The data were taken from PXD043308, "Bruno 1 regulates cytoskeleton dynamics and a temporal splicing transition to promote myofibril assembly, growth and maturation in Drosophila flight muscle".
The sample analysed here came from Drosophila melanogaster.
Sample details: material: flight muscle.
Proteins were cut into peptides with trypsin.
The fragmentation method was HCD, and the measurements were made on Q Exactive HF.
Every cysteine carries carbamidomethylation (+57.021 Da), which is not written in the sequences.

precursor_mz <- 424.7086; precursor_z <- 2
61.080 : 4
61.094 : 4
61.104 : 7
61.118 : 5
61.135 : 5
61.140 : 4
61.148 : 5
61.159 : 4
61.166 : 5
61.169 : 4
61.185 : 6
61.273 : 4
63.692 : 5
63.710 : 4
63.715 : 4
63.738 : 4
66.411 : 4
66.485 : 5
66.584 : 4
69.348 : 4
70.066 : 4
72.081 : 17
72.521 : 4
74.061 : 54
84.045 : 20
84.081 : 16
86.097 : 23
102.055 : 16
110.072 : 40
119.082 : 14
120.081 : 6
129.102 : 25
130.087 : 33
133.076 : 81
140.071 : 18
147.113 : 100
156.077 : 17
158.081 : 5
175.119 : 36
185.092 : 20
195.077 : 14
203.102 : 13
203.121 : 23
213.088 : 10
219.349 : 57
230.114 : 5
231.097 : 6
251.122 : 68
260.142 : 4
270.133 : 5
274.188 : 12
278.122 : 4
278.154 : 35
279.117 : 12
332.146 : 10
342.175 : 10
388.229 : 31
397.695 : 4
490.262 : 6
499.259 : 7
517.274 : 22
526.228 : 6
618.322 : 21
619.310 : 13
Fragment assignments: y1 at 175.119, y2 at 274.188, y3 at 388.229, y4 at 517.274, y5 at 618.322, b2 at 231.097, b3 at 332.146, y4-H2O at 499.259, b2-H2O at 213.088, a1 at 102.055, a2 at 203.102, immonium V at 72.081, immonium T at 74.061, immonium E-H2O at 84.045
Rank 1: ETTENVR - 0.99
Mods: none; Mass error: -1.1 ppm; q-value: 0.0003; Organism: Drosophila melanogaster; Measured neutral mass: 847.403 Da; Order not fixed by the main ion series: E1-T2